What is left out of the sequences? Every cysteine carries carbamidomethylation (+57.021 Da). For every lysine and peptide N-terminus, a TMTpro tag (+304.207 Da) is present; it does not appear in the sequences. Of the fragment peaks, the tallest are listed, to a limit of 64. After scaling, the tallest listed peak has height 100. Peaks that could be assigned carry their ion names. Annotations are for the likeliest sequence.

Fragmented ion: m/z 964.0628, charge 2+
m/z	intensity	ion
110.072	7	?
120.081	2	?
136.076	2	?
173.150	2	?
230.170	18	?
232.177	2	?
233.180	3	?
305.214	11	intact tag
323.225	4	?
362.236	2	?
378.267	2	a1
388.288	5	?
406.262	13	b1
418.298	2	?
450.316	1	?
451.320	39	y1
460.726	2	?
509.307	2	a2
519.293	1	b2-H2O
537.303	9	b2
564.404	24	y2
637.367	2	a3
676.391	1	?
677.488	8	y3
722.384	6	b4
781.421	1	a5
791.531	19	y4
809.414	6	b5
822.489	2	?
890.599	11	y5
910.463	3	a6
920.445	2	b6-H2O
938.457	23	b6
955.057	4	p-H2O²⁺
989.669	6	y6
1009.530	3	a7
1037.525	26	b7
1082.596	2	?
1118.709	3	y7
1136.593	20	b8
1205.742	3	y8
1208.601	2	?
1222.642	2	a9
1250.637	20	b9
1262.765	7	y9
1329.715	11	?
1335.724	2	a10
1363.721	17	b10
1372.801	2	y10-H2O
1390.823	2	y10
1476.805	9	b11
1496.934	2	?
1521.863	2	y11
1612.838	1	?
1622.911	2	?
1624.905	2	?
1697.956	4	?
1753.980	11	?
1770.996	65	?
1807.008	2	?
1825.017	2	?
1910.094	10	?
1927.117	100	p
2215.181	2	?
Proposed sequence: TMQGSEVVNILK, 99%
PTMs: only the fixed ones; Molecular formula: C72[13C]14H149N17[15N]4O25S; Monoisotopic mass: 1926.1105 Da; Matched intensity: 70%; Cleavages seen: 11 of 11; Protein's organism: Python bivittatus; Neutral mass: 1926.111 Da

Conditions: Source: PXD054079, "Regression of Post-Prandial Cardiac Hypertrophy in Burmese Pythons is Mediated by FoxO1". Sample species: Python bivittatus. Recorded for this sample: material: heart ventricle tissue; mixed: pooled feeding timepoints (TMT multiplex). The protease here was trypsin. MS instrument: Q Exactive HF-X. The software merged each recognised isotope cluster into one peak at charge 1.